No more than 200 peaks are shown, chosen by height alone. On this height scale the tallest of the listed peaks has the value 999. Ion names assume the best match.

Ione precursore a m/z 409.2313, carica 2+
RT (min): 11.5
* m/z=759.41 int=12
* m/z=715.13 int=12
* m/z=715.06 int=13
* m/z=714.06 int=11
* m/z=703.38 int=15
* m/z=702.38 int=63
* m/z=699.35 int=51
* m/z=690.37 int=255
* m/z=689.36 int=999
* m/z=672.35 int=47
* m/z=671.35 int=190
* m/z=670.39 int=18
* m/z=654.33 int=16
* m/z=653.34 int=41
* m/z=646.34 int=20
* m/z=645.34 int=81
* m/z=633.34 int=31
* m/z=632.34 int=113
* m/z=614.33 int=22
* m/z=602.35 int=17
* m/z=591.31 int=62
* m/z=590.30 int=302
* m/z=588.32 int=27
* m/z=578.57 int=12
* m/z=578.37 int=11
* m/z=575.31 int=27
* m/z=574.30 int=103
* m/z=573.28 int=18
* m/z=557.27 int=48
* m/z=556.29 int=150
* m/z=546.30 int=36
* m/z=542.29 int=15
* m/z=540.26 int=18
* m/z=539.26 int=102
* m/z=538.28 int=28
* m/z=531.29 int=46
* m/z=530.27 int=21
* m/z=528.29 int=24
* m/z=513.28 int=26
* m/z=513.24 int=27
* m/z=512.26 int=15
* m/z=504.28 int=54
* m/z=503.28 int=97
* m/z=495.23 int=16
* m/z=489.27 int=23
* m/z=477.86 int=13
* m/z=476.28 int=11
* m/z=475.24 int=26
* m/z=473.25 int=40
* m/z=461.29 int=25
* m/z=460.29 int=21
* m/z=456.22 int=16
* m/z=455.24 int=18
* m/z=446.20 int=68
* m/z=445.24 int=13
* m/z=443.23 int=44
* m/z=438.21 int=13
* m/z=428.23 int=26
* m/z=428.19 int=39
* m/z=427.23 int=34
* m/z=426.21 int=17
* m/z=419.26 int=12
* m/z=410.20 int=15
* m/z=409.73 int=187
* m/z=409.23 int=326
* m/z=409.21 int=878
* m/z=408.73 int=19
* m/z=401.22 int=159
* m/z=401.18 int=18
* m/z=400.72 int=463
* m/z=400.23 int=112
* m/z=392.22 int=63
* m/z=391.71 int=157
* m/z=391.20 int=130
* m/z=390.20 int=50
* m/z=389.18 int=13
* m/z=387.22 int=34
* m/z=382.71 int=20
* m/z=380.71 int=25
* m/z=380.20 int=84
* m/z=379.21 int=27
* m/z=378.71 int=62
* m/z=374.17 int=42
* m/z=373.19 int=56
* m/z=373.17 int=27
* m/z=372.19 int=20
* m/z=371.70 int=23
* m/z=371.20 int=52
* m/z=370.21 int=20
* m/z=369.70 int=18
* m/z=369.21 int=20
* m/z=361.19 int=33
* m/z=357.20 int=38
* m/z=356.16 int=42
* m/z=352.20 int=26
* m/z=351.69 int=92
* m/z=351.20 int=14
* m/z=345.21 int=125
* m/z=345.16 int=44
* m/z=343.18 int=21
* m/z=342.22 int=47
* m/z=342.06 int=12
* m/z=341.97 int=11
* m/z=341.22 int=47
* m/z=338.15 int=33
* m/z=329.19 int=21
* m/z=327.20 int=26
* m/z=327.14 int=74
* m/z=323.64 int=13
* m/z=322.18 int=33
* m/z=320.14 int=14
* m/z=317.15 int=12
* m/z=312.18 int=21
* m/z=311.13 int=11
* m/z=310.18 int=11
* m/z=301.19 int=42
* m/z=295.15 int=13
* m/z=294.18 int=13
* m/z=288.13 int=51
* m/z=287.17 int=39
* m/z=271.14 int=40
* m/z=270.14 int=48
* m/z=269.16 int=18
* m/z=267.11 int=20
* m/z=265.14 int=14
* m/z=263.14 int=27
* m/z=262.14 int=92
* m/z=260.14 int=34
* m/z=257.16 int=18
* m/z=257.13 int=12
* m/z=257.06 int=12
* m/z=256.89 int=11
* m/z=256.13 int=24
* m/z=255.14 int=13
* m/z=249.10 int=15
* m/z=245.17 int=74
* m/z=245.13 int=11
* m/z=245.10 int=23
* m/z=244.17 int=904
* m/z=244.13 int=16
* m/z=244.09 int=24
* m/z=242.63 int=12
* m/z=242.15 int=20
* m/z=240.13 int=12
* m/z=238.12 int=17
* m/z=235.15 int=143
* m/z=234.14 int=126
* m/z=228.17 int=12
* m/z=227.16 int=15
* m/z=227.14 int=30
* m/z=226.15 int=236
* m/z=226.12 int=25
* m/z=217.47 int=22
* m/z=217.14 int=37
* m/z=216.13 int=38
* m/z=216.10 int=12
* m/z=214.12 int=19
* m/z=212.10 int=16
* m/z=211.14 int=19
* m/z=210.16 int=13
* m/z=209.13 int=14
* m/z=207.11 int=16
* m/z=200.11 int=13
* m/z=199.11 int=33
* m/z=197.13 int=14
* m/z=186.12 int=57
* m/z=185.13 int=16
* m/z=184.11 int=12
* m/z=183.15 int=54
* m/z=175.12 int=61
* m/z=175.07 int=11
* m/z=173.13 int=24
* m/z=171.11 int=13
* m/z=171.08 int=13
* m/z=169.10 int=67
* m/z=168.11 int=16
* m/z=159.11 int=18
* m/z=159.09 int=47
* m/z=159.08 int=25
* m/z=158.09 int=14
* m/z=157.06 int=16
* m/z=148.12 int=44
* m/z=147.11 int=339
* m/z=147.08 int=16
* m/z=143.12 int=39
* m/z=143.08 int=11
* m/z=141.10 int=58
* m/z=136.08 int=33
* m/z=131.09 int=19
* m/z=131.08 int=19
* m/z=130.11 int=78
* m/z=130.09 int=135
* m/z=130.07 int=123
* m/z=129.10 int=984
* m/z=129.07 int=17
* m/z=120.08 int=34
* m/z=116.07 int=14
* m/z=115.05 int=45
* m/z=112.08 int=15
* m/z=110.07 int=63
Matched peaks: 689.36 = y6 | 129.10 = y1-H2O | 244.17 = y2 | 400.72 = p-NH3(2+) | 147.11 = y1 | 409.23 = p(2+) | 690.37 = y6 13C | 226.15 = y2-H2O | 671.35 = b6 | 409.73 = p(2+) 13C | 401.22 = p-NH3(2+) 13C | 556.29 = b5-H2O | 130.09 = y1-NH3 | 345.21 = y3 | 632.34 = y5 | 400.23 = p-H2O(2+) | 574.30 = b5 | 130.11 = y1-H2O 13C | 327.14 = internal-GTW-H2O | 245.17 = y2 13C | 446.20 = internal-GTWT | 169.10 = b2-NH3 | 186.12 = b2 | 288.13 = internal-TW | 557.27 = b5-NH3 | 270.14 = b3-NH3 | 159.09 = immonium W | 672.35 = b6 13C | 531.29 = y4 | 148.12 = y1 13C | 345.16 = internal-GTW | 653.34 = b6-H2O | 473.25 = b4 | 287.17 = b3 | 546.30 = a5 | 260.14 = internal-TW-CO | 199.11 = internal-TP | 633.34 = y5 13C | 227.14 = y2-NH3 | 575.31 = b5 13C | 327.20 = y3-H2O | 513.28 = y4-H2O | 159.08 = internal-GT | 614.33 = y5-H2O | 131.09 = y1-NH3 13C | 131.08 = internal-GT-CO | 269.16 = b3-H2O | 455.24 = b4-H2O | 456.22 = b4-NH3 | 168.11 = b2-H2O | 227.16 = y2-H2O 13C | 389.18 = internal-TWT | 171.11 = internal-TP-CO
What it could be:
1. KGTWTPK [firm]
Modified residues: none; Molecular formula: C38H60N10O10; Theoretical neutral mass: 816.4494 Da; Share of listed intensity explained: 56%; Protein match: Obg-like ATPase 1 (A0A0F7SGJ1); Taxon: Phaffia rhodozyma

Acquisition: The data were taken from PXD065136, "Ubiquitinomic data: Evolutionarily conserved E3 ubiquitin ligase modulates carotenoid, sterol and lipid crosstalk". Taxon: Phaffia rhodozyma. Sample conditions: strain: CBS 6938; material: cells; time: 12 h culture; extract: K-ε-GG ubiquitin remnant peptide enrichment. For digestion, trypsin was used. How were the spectra acquired? On Q Exactive HF-X, using HCD.